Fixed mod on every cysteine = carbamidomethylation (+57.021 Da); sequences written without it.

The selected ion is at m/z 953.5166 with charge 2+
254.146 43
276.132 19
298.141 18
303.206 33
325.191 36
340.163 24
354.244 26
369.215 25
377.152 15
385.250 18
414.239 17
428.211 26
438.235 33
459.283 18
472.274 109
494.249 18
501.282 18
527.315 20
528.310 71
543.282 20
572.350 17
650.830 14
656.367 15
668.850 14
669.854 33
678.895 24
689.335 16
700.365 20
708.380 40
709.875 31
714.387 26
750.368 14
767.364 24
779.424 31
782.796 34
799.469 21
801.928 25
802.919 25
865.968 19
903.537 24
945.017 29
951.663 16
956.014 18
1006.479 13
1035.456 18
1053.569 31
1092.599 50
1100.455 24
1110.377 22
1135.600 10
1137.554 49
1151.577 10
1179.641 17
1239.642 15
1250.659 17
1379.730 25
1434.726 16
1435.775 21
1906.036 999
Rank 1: VSVQLEASPAFLAVPVEK with a sodium ion in place of a proton (+21.982 Da); the site is not settled 40%; something unlisted 60%
Annotation: 298.141 [y2] | 414.239 [b4] | 494.249 [y4] | 527.315 [b5] | 656.367 [b6] | 801.928 [y15-18^2+] | 945.017 [prec-17^2+] | 1092.599 [y10] | 1179.641 [y11] | 1250.659 [y12] | 1379.730 [y13] | 1906.036 [prec]

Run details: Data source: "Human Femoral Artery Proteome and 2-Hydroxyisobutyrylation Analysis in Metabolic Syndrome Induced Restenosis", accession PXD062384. The sample is from Homo sapiens. Digested with trypsin. The instrument used was timsTOF Pro. The software merged each recognised isotope cluster into one peak at charge 1.